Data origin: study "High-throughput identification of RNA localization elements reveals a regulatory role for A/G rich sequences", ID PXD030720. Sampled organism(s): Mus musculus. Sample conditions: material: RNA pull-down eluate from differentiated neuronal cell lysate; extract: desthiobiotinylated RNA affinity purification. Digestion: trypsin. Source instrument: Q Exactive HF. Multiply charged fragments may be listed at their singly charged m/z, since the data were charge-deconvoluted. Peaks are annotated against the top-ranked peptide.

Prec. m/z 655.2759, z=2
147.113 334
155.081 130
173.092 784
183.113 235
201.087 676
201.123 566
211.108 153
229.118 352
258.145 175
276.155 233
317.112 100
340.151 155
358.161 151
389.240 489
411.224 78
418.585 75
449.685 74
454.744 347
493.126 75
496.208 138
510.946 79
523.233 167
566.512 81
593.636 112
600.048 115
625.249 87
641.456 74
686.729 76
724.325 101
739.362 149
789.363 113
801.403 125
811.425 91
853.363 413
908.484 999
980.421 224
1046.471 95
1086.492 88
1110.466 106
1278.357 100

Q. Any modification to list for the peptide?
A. Yes; oxidation on M5.

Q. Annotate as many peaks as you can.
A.
147.113: y1
173.092: a2
201.087: b2
258.145: y2-H2O
276.155: y2
389.240: y3
493.126: internal DM(+15.99)DD
801.403: y7-CH4SO
980.421: y8

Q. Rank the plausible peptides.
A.
* AEEDM(+15.99)DDVLEK (confident, 99%)